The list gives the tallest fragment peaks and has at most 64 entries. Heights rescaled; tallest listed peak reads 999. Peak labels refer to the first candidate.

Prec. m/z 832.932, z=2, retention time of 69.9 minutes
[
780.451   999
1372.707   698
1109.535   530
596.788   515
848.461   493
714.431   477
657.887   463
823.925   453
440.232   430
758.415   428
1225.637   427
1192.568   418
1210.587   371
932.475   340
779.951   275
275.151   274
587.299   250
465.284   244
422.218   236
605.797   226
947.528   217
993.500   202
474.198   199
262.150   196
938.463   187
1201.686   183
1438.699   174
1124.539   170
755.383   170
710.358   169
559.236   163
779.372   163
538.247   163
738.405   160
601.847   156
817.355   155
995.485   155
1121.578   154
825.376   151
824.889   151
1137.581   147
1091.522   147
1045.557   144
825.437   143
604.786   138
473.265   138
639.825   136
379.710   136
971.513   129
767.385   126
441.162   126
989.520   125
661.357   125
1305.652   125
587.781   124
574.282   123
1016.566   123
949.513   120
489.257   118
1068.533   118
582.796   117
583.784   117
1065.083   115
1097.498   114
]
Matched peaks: 262.150 y2, 848.461 y8, 947.528 y9, 1225.637 y11, 1372.707 y12, 755.383 y13²⁺, 440.232 b3, 587.299 b4, 275.151 b2-H2O, 422.218 b3-H2O, 823.925 p-H2O²⁺
Top hit: [Acetyl]-LHFFMVGFAPLTSR
P(correct): 80%
Observed mass: 1663.849 Da

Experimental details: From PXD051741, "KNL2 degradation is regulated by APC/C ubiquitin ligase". Sample source (organism): Arabidopsis thaliana. Recorded for this sample: extract: IgG bead affinity purification, in-gel tryptic digest. Digestion enzyme: trypsin. The peptides were measured on maXis.